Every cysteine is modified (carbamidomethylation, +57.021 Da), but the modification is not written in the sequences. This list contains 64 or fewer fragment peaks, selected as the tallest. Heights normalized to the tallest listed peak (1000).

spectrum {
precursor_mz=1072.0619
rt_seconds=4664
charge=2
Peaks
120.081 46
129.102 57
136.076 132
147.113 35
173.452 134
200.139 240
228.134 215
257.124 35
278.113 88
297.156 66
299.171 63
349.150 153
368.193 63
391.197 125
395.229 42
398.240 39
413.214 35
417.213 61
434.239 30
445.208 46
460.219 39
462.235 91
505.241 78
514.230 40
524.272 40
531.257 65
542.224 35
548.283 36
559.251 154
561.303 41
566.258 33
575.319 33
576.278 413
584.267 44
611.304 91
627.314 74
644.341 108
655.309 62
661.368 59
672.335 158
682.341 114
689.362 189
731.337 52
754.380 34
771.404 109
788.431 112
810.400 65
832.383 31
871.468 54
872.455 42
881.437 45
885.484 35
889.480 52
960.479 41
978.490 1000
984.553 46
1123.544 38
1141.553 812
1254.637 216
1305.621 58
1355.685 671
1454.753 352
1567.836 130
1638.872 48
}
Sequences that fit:
1) NIYNALVTLYPAQASEFTK	99%
Mods: none
Calculated monoisotopic mass: 2142.0997 Da
Precursor error: +4.4 ppm
Explained intensity: 87%
Cleavages seen: 16 of 18
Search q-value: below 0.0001
Organism: Sulfurospirillum multivorans
Order not fixed by the main ion series: N1-I2, F17-T18
Interpreted peaks: 147.113: y(1)+, 395.229: y(3)+, 524.272: y(4)+, 611.304: y(5)+, 682.341: y(6)+, 810.400: y(7)+, 881.437: y(8)+, 978.490: y(9)+, 1141.553: y(10)+, 1254.637: y(11)+, 1355.685: y(12)+, 1454.753: y(13)+, 1567.836: y(14)+, 1638.872: y(15)+, 228.134: b(2)+, 391.197: b(3)+, 505.241: b(4)+, 576.278: b(5)+, 689.362: b(6)+, 788.431: b(7)+, 889.480: b(8)+, 129.102: y(1)-H2O+, 960.479: y(9)-H2O+, 1123.544: y(10)-H2O+, 559.251: b(5)-NH3+, 672.335: b(6)-NH3+, 771.404: b(7)-NH3+, 871.468: b(8)-H2O+, 872.455: b(8)-NH3+, 984.553: b(9)-H2O+, 200.139: a(2)+, 548.283: a(5)+, 661.368: a(6)+, 278.113: internal YN, 297.156: internal PAQ, 299.171: internal NAL, 349.150: internal YNA, 368.193: internal PAQA, 398.240: internal NALV, 460.219: internal YPAQ, 462.235: internal IYNA, 584.267: internal PAQASE, 120.081: immonium F, 136.076: immonium Y

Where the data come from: Species in the dataset: Sulfurospirillum multivorans and Sulfurospirillum cavolei NBRC 109482. Sample conditions: material: cells; extract: crude extract, short SDS gel cleanup. The digestion used trypsin. Instrument = Orbitrap Fusion; fragmentation = HCD.